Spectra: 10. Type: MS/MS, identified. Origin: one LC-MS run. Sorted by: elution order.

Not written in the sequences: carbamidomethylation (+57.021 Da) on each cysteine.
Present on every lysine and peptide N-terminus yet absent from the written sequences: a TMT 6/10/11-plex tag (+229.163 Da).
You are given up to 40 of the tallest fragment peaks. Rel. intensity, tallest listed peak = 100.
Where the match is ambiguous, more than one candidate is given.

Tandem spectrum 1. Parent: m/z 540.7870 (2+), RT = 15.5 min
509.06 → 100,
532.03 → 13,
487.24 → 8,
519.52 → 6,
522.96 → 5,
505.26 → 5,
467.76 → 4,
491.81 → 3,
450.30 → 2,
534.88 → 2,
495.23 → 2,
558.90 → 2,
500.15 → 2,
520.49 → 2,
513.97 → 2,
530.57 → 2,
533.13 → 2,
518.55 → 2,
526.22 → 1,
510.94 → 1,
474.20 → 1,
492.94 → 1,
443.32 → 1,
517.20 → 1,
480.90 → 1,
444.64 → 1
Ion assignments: 532.03 is parent-H2O^2
ID: NVGM(ox)GTTR (90%)
Chemical formula: C40[13C]4H78N13[15N]O15S
Precursor error: -0.2 ppm
Cleavages seen: 0 of 7
Protein match: CLIP-associating protein 1 (CLASP1, Q7Z460)

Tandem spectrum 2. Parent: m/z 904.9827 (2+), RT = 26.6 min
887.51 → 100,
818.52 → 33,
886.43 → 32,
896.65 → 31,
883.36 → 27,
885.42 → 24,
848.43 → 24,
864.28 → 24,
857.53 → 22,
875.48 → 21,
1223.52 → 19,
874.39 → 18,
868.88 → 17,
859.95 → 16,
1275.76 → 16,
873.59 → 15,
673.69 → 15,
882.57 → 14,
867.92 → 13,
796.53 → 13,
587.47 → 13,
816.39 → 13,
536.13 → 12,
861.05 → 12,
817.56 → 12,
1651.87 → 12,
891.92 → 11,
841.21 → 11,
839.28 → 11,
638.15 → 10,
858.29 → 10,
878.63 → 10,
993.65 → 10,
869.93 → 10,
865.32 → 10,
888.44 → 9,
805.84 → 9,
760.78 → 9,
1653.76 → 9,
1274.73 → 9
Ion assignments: 874.39 is y7-NH3 | 673.69 is b8^2 | 587.47 is b1 | 638.15 is b7^2 | 1274.73 is b7
ID: KTETVQEACER (90%)
Chemical formula: C69[13C]8H131N19[15N]2O26S
Precursor error: +0.3 ppm
Cleavages seen: 3 of 10
Protein match: DNA fragmentation factor subunit alpha (DFFA, O00273)

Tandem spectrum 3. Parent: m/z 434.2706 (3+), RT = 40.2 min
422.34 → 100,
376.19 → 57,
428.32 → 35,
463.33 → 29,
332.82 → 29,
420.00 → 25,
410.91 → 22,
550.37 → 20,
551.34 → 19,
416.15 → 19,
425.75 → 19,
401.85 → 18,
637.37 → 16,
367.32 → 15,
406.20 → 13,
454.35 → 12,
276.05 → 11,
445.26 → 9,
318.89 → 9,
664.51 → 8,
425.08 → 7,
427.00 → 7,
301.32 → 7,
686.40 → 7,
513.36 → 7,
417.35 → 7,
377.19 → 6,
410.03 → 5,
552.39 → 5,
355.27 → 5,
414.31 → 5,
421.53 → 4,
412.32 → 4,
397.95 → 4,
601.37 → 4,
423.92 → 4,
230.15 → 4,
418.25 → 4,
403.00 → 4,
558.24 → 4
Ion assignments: 428.32 is parent-H2O^3 | 463.33 is y2 | 332.82 is b4^2 | 420.00 is b6^2 | 410.91 is b6-H2O^2 | 550.37 is y3 | 637.37 is y4 | 367.32 is b1 or b5-H2O^2 | 454.35 is b7-H2O^2 | 445.26 is y2-H2O | 664.51 is b4
ID: HLALSSSK (99%)
Chemical formula: C52[13C]8H103N13[15N]2O16
Precursor error: -1.3 ppm
Cleavages seen: 3 of 7
Protein match: Protein SPT2 homolog (SPTY2D1, Q68D10)

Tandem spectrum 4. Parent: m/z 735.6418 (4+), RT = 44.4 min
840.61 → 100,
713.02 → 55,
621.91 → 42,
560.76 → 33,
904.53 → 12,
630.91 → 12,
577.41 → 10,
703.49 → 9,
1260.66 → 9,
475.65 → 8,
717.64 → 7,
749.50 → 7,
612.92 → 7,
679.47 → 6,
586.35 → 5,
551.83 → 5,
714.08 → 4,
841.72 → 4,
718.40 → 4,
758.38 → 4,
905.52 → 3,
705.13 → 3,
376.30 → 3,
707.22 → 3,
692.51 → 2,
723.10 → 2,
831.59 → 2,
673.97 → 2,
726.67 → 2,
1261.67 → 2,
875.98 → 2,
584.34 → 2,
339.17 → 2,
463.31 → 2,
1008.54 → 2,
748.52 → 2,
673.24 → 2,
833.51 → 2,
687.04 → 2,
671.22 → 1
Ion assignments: 840.61 is y15^2 | 713.02 is y12^2 | 560.76 is y15^3 | 904.53 is b7 | 630.91 is b11^2 | 703.49 is y20^3 | 1260.66 is b11 | 749.50 is b14-H2O^2 | 758.38 is b14^2 | 905.52 is b7+i | 723.10 is b13^2 | 831.59 is y15-H2O^2 | 1261.67 is b11+i | 875.98 is y16^2 | 833.51 is b6
ID: AQTSTDAPTSAPSAPPSTPTPSAGKR (90%)
Chemical formula: C119[13C]8H209N33[15N]2O44
Precursor error: -0.7 ppm
Cleavages seen: 6 of 25
Protein match: SURP and G-patch domain-containing protein 1 (SUGP1, Q8IWZ8)

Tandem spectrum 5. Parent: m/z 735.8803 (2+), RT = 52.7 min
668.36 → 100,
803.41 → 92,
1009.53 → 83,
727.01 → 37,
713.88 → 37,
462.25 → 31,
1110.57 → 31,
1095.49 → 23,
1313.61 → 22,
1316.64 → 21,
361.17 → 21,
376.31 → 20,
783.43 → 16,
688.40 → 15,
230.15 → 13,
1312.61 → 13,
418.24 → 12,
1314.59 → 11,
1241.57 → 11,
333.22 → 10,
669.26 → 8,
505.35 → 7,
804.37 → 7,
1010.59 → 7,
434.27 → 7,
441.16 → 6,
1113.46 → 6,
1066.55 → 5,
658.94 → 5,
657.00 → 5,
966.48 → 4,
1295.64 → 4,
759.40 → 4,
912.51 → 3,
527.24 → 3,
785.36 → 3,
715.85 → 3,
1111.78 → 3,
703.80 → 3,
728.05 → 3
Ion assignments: 668.36 is y3 | 803.41 is b5 | 1009.53 is y6 | 727.01 is parent-H2O^2 | 462.25 is b2 | 1110.57 is y7 | 1095.49 is b7 | 361.17 is b1 | 376.31 is y1 | 783.43 is y4 | 688.40 is b4 | 333.22 is a1 | 669.26 is y3+i | 505.35 is y2 | 804.37 is b5+i | 1010.59 is y6+i | 434.27 is a2 | 966.48 is b6 | 912.51 is y5 | 785.36 is b5-H2O
ID: MTPEDYEK (99%)
Chemical formula: C59[13C]8H105N11[15N]2O21S
Precursor error: -1.2 ppm
Cleavages seen: 7 of 7
Protein match: NmrA-like family domain-containing protein 1 (NMRAL1, Q9HBL8)

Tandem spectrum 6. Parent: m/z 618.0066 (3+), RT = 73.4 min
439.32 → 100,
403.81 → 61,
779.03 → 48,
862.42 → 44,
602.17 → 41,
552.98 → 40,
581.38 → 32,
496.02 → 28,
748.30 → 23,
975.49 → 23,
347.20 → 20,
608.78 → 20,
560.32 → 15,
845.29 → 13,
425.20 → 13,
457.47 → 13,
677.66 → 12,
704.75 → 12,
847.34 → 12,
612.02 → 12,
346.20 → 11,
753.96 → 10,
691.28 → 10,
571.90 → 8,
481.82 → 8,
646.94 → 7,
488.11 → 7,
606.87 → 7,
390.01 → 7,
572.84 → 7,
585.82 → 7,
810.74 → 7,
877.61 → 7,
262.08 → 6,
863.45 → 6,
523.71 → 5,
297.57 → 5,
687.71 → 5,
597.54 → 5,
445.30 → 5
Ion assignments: 439.32 is b7^2 | 403.81 is b6^2 | 862.42 is y8 | 552.98 is b9^2 | 581.38 is b10^2 | 496.02 is b8^2 | 748.30 is y7 | 975.49 is y9 | 347.20 is b5^2 | 560.32 is y5 | 704.75 is b12^2 | 612.02 is parent-H2O^3 | 346.20 is y3 | 753.96 is b13^2 | 691.28 is y6 | 646.94 is b11^2 | 488.11 is y9^2 | 877.61 is b7 | 262.08 is b3^2 | 863.45 is y8+i | 523.71 is y10^2 | 445.30 is y4
ID: VGHAVLAINGMDVNGR (99%)
Chemical formula: C76[13C]4H135N24[15N]O23S
Precursor error: -0.4 ppm
Cleavages seen: 10 of 15
Protein match: Trafficking protein particle complex subunit 4 (TRAPPC4, Q9Y296)

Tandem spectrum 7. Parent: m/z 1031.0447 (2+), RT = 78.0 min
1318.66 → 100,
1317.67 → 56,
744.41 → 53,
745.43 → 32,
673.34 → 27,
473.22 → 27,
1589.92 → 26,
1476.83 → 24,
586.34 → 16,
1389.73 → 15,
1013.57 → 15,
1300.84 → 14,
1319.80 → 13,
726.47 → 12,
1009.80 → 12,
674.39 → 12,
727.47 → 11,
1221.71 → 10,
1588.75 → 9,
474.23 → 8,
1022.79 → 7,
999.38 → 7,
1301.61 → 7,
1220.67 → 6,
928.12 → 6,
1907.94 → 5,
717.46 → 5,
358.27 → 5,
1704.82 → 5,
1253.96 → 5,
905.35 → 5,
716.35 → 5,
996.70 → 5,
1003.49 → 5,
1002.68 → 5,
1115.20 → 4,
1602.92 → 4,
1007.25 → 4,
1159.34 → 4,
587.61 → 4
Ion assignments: 1317.67 is y12 | 744.41 is b5 | 745.43 is b5+i | 673.34 is b4 | 473.22 is b2 | 586.34 is b3 | 726.47 is b5-H2O | 674.39 is b4+i | 1588.75 is y15 | 474.23 is b2+i | 1220.67 is y11 | 358.27 is b1 | 716.35 is a5 | 1602.92 is b13
ID: QDLSAPPGYTLTENVAR (90%)
Chemical formula: C87[13C]4H146N23[15N]O30
Precursor error: +0.4 ppm
Cleavages seen: 7 of 16
Protein match: Microtubule cross-linking factor 1 (MTCL1, Q9Y4B5)

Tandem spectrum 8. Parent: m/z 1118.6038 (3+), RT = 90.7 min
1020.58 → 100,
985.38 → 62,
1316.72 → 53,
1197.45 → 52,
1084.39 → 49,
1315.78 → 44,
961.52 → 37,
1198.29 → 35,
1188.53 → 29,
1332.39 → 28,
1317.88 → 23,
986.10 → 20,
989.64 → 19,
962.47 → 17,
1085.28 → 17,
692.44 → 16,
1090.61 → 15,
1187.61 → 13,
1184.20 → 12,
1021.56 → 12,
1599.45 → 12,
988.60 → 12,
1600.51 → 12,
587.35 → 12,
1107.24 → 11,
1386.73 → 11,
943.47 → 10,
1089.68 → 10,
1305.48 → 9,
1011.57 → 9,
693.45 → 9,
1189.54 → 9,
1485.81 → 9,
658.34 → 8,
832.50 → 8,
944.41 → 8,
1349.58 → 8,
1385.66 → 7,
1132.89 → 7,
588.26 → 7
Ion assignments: 985.38 is y17^2 | 1197.45 is y21^2 | 1084.39 is y19^2 | 1315.78 is y12 | 961.52 is b7 | 962.47 is b7+i | 692.44 is y6 | 1187.61 is b9 | 988.60 is y9 | 587.35 is b3 | 943.47 is b7-H2O | 1089.68 is y10 | 1305.48 is y23^2 | 693.45 is y6+i | 658.34 is b4 | 832.50 is b6 | 1385.66 is b11 | 1132.89 is b18^2
ID: DLEASSEPEPTPGAAKPETPQAPPLLPR (90%)
Chemical formula: C143[13C]8H243N35[15N]2O48
Precursor error: -0.7 ppm
Cleavages seen: 11 of 27
Protein match: Synaptojanin-2 (SYNJ2, O15056)

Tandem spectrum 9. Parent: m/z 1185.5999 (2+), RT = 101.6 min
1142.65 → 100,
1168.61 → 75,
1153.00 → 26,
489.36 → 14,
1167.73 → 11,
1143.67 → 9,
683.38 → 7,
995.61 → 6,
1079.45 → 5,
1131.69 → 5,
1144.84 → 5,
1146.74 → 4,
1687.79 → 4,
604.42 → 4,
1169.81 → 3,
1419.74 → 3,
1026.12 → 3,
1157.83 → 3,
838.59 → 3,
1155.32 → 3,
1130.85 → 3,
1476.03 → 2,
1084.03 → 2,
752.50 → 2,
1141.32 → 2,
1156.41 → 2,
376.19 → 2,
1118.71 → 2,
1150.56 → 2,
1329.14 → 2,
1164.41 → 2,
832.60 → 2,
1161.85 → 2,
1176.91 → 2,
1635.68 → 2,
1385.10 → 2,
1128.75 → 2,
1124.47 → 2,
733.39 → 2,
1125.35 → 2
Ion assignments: 683.38 is y6 | 1687.79 is b14 | 604.42 is b4-H2O | 838.59 is y8-NH3 | 1635.68 is y15
ID: SAYALCTFALSTGDPSQPVR (90%)
Chemical formula: C101[13C]4H165N26[15N]O33S
Precursor error: -1.5 ppm
Cleavages seen: 2 of 19
Protein match: Inosine triphosphate pyrophosphatase (ITPA, Q9BY32)

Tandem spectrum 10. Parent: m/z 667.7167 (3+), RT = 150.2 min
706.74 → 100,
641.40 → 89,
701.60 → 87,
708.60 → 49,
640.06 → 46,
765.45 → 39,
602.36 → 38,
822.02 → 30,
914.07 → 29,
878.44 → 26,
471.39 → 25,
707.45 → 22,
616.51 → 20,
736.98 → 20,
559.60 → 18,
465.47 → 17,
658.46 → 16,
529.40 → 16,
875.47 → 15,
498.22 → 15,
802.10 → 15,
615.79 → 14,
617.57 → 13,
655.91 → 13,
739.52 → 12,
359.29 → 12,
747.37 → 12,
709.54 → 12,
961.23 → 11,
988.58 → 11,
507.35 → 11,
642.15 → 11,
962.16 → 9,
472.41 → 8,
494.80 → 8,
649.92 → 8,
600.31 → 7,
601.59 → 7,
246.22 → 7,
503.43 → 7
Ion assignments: 701.60 is y13^2 or b11^2 | 765.45 is b13^2 | 822.02 is b14^2 | 914.07 is b16^2 | 878.44 is b15^2 | 736.98 is b12^2 | 529.40 is y5 | 875.47 is y8 | 359.29 is y3 | 747.37 is y7 | 988.58 is y9 | 507.35 is b8^2 | 494.80 is y9^2 | 246.22 is y2
ID: IAEGVNSLLQM(ox)AGLLAR (90%)
Chemical formula: C84[13C]4H154N23[15N]O26S
Precursor error: -0.4 ppm
Cleavages seen: 8 of 16
Protein match: Replication factor C subunit 2 (RFC2, P35250)

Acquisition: The sample is from Homo sapiens. Recorded for this sample: fraction: 17. For digestion, trypsin was used. Instrument: Orbitrap Fusion Lumos (fragmentation by CID). Low-resolution MS/MS; allow 0.5 m/z on fragment masses.